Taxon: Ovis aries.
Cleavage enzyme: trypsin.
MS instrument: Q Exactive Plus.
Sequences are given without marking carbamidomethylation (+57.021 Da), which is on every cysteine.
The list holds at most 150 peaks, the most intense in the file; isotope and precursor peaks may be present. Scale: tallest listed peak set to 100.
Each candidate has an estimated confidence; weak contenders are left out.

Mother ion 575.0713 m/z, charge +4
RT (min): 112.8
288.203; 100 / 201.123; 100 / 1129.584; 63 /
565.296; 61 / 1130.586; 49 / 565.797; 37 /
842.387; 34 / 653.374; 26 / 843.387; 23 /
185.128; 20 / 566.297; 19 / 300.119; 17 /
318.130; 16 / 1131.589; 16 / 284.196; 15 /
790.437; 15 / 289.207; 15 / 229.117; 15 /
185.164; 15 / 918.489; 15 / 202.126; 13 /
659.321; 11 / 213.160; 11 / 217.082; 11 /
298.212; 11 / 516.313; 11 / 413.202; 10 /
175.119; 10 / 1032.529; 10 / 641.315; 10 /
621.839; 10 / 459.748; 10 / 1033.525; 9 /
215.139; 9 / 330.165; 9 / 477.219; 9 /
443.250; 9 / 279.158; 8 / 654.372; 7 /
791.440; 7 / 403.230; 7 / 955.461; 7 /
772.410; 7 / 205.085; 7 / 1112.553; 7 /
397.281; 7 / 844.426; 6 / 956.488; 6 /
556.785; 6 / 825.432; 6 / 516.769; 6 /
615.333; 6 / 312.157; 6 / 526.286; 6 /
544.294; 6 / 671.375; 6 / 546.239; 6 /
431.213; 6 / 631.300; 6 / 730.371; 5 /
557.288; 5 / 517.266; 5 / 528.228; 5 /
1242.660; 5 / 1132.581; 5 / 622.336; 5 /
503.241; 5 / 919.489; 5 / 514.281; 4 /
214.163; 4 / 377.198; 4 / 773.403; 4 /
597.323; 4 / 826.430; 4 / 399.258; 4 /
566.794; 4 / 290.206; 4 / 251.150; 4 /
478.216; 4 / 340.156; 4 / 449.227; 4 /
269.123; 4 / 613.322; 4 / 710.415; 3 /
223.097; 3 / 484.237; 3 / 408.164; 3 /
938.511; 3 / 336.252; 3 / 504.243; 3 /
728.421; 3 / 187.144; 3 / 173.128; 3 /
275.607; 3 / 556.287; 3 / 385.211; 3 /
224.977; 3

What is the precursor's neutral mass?
Take the m/z, subtract 1.00728, multiply what remains by 4, and you get 2296.256 Da.

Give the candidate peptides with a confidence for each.
DITDTLLAIVIPNGAHHLDLR
Confidence: confident, 98%
Also possible: none close

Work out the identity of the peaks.
288.203 (y2), 201.123 (a2), 1129.584 (y10), 565.296 (y10++), 1130.586 (y10 iso1), 565.797 (y10++ iso1), 653.374 (y5), 185.128 (int. LA), 566.297 (y10++ iso2), 300.119 (int. TDT-H2O), 318.130 (int. TDT), 1131.589 (y10 iso2), 284.196 (int. AIV), 790.437 (y6), 289.207 (y2 iso1), 229.117 (b2), 185.164 (int. IV-CO), 918.489 (y8), 202.126 (a2 iso1), 659.321 (b6), 213.160 (int. IV), 217.082 (int. TD), 298.212 (int. LLA), 516.313 (y4), 175.119 (y1), 1032.529 (y9), 641.315 (b6-H2O), 621.839 (y11++), 459.748 (y8++), 1033.525 (y9 iso1), 215.139 (int. IT), 330.165 (b3), 477.219 (int. PNGAH), 443.250 (int. DTLL), 654.372 (y5 iso1), 791.440 (y6 iso1), 403.230 (y3), 772.410 (b7), 1112.553 (y10-NH3), 397.281 (int. LAIV), 556.785 (y10-NH3++), 825.432 (b8-H2O), 516.769 (y9++), 312.157 (b3-H2O), 671.375 (y12++), 546.239 (b5), 431.213 (int. ITDT), 557.288 (y10-NH3++ iso1), 517.266 (y9++ iso1), 528.228 (b5-H2O), 1242.660 (y11), 622.336 (y11++ iso1), 919.489 (y8 iso1), 377.198 (y10+++), 773.403 (y6-NH3), 826.430 (b8-H2O iso1), 399.258 (int. TLLA), 566.794 (y10++ iso3), 251.150 (int. HL), 269.123 (int. PNG), 613.322 (y11-NH3++), 938.511 (b9-H2O), 187.144 (int. IT-CO), 556.287 (y10-H2O++)